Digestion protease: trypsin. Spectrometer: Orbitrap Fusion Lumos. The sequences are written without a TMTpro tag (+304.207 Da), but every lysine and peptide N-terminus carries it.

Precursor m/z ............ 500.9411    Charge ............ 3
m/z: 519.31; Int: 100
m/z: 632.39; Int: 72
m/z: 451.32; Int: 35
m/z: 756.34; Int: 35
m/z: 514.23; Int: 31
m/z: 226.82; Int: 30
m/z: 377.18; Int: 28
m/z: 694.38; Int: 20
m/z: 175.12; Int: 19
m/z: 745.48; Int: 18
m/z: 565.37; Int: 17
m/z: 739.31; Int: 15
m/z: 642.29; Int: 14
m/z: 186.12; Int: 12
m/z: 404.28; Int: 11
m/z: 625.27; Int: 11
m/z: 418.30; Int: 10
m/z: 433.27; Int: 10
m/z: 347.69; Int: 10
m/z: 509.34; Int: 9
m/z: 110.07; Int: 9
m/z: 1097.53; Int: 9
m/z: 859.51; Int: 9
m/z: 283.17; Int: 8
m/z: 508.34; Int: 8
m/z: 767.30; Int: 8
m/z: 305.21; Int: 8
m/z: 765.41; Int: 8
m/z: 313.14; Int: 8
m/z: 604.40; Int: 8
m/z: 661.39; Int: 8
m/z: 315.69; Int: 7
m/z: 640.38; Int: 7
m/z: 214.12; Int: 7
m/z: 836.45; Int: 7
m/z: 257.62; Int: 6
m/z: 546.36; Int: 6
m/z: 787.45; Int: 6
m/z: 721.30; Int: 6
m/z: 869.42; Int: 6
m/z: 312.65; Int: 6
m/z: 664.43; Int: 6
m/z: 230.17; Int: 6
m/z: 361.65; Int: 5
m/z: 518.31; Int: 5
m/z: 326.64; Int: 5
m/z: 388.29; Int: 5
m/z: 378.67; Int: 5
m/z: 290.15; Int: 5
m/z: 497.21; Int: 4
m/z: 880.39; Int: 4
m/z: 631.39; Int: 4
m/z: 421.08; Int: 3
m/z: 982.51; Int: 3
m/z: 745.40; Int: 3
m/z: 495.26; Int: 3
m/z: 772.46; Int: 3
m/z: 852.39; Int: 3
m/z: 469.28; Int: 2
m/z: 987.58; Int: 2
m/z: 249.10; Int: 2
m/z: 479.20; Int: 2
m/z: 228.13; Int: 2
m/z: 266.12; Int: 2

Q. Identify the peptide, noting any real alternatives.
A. VDLLNQHSN[+0.9840]R
Certainty: near certain

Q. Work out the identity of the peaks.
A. imm H = 110.07, y1 = 175.12, internal-LN = 228.13, y4²⁺ = 257.62, internal-QH = 266.12, y2 = 290.15, intact tag = 305.21, y5-H2O²⁺ = 312.65, y5-NH3²⁺ = 313.14, y3 = 377.18, y6²⁺ = 378.67, b1 = 404.28, internal-LLNQ = 469.28, precursor-NH3³⁺ = 495.26, y4-NH3 = 497.21, y4 = 514.23, b2 = 519.31, a3 = 604.40, y5-NH3 = 625.27, b3 = 632.39, y5 = 642.29, y6-NH3 = 739.31, b4 = 745.48, y6 = 756.34, y7-NH3 = 852.39, b5 = 859.51, y7 = 869.42, y8 = 982.51, b6 = 987.58, y9 = 1097.53

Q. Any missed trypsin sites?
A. No.